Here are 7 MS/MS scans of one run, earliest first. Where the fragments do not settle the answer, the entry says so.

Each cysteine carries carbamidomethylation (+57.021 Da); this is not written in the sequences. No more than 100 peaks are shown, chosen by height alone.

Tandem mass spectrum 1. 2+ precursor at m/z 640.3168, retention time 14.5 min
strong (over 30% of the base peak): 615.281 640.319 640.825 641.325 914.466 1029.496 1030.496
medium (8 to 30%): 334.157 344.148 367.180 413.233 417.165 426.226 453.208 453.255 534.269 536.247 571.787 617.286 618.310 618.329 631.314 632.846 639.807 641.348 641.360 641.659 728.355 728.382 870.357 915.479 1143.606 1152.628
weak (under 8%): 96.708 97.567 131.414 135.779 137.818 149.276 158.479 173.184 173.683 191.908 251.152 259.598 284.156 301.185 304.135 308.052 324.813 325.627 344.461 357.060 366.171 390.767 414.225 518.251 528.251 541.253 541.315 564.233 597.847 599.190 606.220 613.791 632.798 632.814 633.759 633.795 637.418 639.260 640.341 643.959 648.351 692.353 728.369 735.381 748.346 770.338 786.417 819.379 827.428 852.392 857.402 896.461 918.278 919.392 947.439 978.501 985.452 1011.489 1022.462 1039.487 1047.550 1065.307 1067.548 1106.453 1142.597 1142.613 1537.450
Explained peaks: p++ = 640.319; p++ M+1 = 640.825; p++ M+2 = 641.325; y9 = 1029.496; y8 = 914.466; y9 M+1 = 1030.496; y5 = 615.281; y3 = 413.233; p-H2O++ = 631.314; y10++ = 571.787; b5-H2O = 534.269; b4 = 453.208; y7 = 827.428; y10 = 1142.597; b3 = 366.171; b2 = 251.152; y7++ = 414.225; y6 = 728.369; y8-H2O = 896.461; y9-H2O = 1011.489; y4 = 528.251
Potential peptides:
  HLDSVLSDHTR, probability 0.99

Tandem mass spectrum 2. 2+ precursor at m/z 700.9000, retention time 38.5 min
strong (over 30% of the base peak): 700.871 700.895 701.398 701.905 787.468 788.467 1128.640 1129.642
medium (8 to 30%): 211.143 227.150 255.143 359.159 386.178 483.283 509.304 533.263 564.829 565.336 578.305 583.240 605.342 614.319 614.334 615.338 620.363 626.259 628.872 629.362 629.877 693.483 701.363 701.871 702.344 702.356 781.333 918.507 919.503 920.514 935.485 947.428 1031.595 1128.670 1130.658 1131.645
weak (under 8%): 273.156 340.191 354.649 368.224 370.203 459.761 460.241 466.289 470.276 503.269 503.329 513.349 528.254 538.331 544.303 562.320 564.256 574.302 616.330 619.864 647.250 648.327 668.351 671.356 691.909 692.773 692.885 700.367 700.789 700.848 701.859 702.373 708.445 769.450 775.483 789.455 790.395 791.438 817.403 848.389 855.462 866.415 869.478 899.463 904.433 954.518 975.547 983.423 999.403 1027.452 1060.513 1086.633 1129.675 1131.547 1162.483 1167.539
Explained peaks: y7 = 787.468; y7 M+1 = 788.467; y10 = 1128.640; y10 M+1 = 1129.642; y8 = 918.507; b6 = 614.334; y8 M+1 = 919.503; y9 = 1031.595; y10++ M+1 = 565.336; y10++ = 564.829; b6 M+1 = 615.338; y11++ = 628.872; y8 M+2 = 920.514; b5 = 483.283; b3-H2O = 255.143; y11-NH3++ = 620.363; b12-NH3++ = 605.342; y7-H2O = 769.450; b3 = 273.156; int. KPLM = 470.276; y11-H2O++ = 619.864; y8++ = 459.761; b4 = 370.203; b9 = 899.463
Potential peptides:
  GSKPLMPTSTILR, probability 0.99

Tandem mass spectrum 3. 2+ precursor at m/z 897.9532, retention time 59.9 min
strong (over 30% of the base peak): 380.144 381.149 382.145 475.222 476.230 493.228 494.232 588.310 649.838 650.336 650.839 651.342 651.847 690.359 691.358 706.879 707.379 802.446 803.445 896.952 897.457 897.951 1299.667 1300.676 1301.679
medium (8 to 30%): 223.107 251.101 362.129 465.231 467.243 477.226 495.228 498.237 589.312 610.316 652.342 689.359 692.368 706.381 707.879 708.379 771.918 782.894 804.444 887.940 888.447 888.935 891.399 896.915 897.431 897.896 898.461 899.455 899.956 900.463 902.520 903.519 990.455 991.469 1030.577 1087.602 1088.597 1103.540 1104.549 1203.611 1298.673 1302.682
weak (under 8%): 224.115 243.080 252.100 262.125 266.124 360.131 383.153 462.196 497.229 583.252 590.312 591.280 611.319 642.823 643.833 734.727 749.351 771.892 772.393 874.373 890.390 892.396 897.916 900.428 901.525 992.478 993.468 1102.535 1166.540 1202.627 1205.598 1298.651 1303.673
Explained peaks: y11 M+1 = 1300.676; y11++ M+1 = 650.839; y11++ = 650.336; y11 = 1299.667; y11 M+2 = 1301.679; y11++ M+2 = 651.342; y11++ M+3 = 651.847; p++ = 897.951; y12++ M+1 = 707.379; y12++ = 706.879; y12++ M+2 = 707.879; y11 M+3 = 1302.682; p-H2O++ = 888.935; y9 M+1 = 1104.549; y9 = 1103.540; y12++ M+3 = 708.379; y10 = 1202.627; b3 = 383.153
Potential peptides:
  MHNIPVYKDITHGNR, probability 0.85
  other, probability 0.15

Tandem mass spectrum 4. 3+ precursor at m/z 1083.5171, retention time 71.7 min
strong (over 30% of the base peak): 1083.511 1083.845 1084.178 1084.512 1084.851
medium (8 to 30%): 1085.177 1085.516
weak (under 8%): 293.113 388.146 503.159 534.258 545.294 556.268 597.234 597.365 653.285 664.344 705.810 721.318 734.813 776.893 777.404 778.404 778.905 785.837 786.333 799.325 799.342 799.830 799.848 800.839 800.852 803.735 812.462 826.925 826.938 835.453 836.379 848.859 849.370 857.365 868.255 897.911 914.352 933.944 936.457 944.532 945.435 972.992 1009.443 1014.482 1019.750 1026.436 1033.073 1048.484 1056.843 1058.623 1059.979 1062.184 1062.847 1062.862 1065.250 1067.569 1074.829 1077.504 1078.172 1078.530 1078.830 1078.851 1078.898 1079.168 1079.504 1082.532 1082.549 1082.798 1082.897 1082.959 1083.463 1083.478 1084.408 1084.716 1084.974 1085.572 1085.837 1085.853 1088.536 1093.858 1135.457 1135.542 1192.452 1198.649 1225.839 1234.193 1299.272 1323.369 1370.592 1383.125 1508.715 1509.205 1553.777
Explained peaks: p+++ M+2 = 1084.178; p+++ M+1 = 1083.845; p+++ M+3 = 1084.512; p+++ = 1083.511; y14++ = 776.893; b15++ = 848.859; b14++ = 799.342; b14++ M+1 = 799.848; y5 = 597.365; b13++ = 734.813; b18++ = 1026.436; p-H2O+++ = 1077.504; b25++ = 1383.125; b12++ = 653.285; b10 = 1135.457; y7 = 812.462; y10-NH3 = 1067.569; b11 = 1192.452
Potential peptides:
  M[+15.9949]GEDMHTIGFGIYEVPEELSGQTNIHLSK, probability 0.65
  MGEDM[+15.9949]HTIGFGIYEVPEELSGQTNIHLSK, probability 0.30
Localization is not certain.

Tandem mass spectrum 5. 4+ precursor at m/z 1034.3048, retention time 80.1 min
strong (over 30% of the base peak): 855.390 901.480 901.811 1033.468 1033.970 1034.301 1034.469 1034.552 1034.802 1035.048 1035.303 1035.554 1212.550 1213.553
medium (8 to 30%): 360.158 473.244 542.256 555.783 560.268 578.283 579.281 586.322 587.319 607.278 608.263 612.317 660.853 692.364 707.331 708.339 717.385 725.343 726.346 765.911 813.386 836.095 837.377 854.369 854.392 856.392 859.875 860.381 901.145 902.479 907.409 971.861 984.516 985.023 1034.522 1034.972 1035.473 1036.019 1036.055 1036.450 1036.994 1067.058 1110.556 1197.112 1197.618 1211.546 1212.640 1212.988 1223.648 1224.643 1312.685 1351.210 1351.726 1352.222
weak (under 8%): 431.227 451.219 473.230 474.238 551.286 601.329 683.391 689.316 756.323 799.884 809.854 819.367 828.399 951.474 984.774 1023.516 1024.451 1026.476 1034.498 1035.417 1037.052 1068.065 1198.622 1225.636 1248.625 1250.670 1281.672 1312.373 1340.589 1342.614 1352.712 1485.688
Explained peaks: p++++ = 1034.301; y23+++ M+1 = 901.480; y23+++ M+2 = 901.811; y23+++ = 901.145; y23++ = 1351.210; b12++ = 660.853; b10++ = 555.783; b11 = 1223.648; y18++ = 1067.058; b11++ = 612.317; b13++ = 717.385; b14++ = 765.911; b11 M+1 = 1224.643; b10 = 1110.556; b11 M+2 = 1225.636; y8 = 951.474
Potential peptides:
  VTWLAETTHALPIPVICVTYEHLITKPVLGKDEDFK, probability 0.60
  other, probability 0.40
Likely also present: FVTTEFEPCFDAADFIR (2+), giving b5 = 578.283; y6 = 692.364; b6 = 725.343; b7 = 854.392; y10 = 1211.546; y11 = 1340.589

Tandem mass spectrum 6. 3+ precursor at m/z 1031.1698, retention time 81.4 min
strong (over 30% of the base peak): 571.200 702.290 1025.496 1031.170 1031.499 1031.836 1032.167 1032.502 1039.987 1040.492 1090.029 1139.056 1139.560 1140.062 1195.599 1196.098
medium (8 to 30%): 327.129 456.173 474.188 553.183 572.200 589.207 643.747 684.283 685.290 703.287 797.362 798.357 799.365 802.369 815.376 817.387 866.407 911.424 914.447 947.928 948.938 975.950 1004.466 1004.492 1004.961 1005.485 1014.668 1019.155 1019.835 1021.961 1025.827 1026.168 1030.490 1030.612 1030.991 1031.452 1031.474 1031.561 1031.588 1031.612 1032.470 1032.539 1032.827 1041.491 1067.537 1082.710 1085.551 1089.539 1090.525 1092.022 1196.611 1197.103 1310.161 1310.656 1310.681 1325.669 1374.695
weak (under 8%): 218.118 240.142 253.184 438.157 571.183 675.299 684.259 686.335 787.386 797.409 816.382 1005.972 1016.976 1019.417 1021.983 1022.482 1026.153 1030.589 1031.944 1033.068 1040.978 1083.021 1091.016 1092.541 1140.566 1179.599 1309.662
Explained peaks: p+++ M+1 = 1031.499; y19++ M+2 = 1140.062; y20++ = 1195.599; y17++ M+1 = 1040.492; y19++ M+1 = 1139.560; y20++ M+1 = 1196.098; b7 = 702.290; b6-H2O = 571.200; p+++ = 1031.170; y19++ = 1139.056; p-NH3+++ = 1025.496; y17++ = 1039.987; b7-H2O = 684.283; b8 = 815.376; p-NH3+++ M+1 = 1025.827; y18++ = 1089.539; y15++ = 947.928; b4-H2O = 327.129; b8-H2O = 797.362; y16++ = 1004.466; b6 = 589.207; b7 M+1 = 703.287; y22++ M+1 = 1310.161; b9 = 914.447; b5 = 474.188; b7-H2O M+1 = 685.290; b5-H2O = 456.173; b6-H2O M+1 = 572.200; y14++ = 866.407; y22++ M+2 = 1310.656; y16++ M+1 = 1004.961; p-NH3+++ M+2 = 1026.168; y22++ = 1309.662; y19++ M+3 = 1140.566; a8 = 787.386; b8 M+1 = 816.382; p-NH3+++ M+2 = 1026.153
Potential peptides:
  EAGSEDIIVVALYDYEAIHHEDLSFQK, probability 0.90

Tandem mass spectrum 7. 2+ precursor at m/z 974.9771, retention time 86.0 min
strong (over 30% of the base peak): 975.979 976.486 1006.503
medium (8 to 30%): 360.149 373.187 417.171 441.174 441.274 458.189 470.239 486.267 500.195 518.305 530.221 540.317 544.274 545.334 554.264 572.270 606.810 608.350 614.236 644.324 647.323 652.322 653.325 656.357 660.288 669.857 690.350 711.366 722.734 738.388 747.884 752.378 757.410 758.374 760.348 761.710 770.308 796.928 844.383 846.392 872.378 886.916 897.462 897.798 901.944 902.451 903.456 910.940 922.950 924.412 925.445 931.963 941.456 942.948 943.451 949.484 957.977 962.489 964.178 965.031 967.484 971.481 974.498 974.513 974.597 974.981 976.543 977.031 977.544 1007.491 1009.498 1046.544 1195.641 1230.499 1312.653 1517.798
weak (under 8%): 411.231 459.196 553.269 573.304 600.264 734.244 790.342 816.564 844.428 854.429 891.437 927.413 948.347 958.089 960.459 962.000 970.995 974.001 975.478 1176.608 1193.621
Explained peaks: y9 = 1006.503; b4 = 458.189; y16-NH3++ = 901.944; p++ = 974.981; b7 = 844.383; y16-NH3++ M+1 = 902.451; b8-H2O = 925.445; y8 = 949.484; y5 = 545.334; b4 M+1 = 459.196; p++ M+1 = 975.478; y15-H2O++ = 844.428; b5-H2O = 553.269
Potential peptides:
  ENVDIWSVGCIMGELVK, probability 0.90

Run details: Derived from Homo sapiens. Sample details: material: esophagogastric junction tissue. The sample was digested using trypsin. Analysis was carried out on autoflex.